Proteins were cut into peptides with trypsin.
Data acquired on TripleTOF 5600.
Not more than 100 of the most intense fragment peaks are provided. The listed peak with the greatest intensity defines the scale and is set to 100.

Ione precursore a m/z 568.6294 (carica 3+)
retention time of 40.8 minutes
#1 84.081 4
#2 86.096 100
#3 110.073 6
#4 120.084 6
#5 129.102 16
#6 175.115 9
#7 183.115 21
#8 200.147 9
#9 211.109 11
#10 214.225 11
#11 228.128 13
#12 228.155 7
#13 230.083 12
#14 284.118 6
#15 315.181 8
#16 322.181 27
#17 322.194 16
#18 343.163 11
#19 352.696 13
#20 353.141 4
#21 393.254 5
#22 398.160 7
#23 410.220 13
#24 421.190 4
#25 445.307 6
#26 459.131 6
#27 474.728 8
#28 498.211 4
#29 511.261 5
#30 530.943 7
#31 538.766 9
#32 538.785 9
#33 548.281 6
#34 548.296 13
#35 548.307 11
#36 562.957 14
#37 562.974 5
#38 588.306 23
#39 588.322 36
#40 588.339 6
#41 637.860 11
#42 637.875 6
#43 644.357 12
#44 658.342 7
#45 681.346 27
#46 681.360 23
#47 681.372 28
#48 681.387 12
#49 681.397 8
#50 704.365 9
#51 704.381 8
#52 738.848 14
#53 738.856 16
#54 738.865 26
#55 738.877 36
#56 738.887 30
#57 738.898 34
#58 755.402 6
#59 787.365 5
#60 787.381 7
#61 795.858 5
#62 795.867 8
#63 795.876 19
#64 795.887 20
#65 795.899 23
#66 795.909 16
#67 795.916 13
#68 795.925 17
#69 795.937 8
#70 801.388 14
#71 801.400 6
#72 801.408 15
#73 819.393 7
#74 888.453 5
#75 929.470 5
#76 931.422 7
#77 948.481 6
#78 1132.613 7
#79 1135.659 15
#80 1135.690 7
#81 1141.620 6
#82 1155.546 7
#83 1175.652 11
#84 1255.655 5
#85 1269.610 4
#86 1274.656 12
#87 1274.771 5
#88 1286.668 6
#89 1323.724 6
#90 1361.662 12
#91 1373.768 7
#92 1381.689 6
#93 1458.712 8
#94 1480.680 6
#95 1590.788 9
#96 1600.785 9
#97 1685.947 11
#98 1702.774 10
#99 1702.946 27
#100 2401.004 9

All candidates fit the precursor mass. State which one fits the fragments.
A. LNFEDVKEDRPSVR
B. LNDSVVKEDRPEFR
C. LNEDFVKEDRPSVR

Candidate B. Counting the matched b and y ions gives 3 for A, 12 for B and 3 for C.

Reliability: very high, 99%
Labelled peaks: 84.081 -> K-NH3 immonium | 86.096 -> L/I immonium | 211.109 -> b2-NH3 | 322.181 -> y2 | 343.163 -> b3 | 352.696 -> y5 2+ | 474.728 -> y7 2+ | 511.261 -> b5-H2O | 538.785 -> y8 2+ | 548.281 -> y4 | 562.957 -> parent-NH3 3+ | 588.306 -> y9 2+ | 681.360 -> y11 2+ | 704.381 -> y5 | 738.877 -> y12 2+ | 787.381 -> y13-NH3 2+ | 795.899 -> y13 2+ | 801.400 -> y6-H2O | 931.422 -> y7-NH3 | 1458.712 -> y12-H2O | 1590.788 -> y13